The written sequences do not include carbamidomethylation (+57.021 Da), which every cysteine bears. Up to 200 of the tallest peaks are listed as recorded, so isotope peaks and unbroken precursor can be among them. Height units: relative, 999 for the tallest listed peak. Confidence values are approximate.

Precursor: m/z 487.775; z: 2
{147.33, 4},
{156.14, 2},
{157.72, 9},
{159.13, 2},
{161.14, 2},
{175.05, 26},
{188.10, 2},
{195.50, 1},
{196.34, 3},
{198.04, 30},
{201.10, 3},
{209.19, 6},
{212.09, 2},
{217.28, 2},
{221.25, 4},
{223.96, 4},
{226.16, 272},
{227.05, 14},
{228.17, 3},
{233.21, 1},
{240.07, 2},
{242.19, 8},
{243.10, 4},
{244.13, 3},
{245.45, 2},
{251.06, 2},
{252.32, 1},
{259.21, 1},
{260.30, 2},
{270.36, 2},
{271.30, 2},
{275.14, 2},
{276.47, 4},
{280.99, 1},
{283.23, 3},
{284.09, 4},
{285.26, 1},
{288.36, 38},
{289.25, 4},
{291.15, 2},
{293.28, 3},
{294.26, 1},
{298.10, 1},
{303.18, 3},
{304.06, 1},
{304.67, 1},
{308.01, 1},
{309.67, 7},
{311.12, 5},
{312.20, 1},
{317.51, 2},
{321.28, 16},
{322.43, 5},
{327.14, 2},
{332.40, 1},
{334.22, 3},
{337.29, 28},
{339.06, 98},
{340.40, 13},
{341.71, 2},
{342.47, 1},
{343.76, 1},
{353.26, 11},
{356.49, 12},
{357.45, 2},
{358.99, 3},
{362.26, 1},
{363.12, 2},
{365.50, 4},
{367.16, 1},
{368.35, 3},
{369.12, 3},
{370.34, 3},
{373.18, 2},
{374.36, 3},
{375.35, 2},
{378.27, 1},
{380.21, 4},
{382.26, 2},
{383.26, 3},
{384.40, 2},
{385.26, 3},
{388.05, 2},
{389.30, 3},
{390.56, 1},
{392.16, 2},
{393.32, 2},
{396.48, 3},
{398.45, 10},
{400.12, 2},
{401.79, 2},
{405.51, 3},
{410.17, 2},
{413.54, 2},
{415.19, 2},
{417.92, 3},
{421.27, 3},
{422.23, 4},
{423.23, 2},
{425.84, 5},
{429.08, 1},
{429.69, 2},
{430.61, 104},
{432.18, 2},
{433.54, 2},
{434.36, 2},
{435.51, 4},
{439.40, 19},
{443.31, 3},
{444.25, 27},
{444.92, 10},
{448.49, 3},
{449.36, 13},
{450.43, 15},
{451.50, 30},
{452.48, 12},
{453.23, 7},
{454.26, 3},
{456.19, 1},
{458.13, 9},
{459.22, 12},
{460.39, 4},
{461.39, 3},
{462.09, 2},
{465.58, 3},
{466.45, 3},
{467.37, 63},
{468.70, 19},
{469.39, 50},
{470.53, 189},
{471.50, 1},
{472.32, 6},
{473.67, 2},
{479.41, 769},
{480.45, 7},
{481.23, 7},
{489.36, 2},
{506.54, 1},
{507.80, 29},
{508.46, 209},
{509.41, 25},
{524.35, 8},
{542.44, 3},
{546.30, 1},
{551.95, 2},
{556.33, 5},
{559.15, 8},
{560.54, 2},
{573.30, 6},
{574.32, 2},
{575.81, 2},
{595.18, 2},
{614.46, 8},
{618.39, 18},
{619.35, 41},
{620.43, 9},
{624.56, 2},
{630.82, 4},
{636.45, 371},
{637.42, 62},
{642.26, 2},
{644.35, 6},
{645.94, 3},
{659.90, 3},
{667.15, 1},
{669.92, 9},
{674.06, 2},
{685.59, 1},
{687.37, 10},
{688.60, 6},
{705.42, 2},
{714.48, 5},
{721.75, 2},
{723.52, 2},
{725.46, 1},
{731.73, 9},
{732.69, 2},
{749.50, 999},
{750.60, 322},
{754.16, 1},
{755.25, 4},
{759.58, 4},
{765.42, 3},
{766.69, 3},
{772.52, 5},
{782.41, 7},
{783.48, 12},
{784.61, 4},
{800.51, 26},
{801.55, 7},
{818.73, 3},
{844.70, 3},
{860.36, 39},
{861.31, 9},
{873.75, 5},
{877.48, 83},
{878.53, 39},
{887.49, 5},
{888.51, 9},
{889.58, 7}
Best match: GAPLGP[+15.9949]PPPR
Match confidence: 55%
Alternatives: GAPLGPPPP[+15.9949]R (confidence 35%)
The peaks do not settle the modification site.
Protein: Cbp/p300-interacting transactivator 4 (CITED4, Q96RK1)
Peak assignments for the leading candidate: 175.05 [y(1)], 198.04 [a(3)], 226.16 [b(3)], 619.35 [y(6)-NH3], 620.43 [y(6)-NH3 13C], 636.45 [y(6)], 637.42 [y(6) 13C], 749.50 [y(7)], 750.60 [y(7) 13C], 800.51 [b(9)], 801.55 [b(9) 13C]

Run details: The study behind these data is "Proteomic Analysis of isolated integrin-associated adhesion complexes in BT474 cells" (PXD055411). Material from Homo sapiens was analysed. Experimental condition: strain: BT474; material: isolated integrin-associated adhesion complexes. Instrument | LTQ FT. Fragment masses are of low resolution, good to about 0.5 m/z.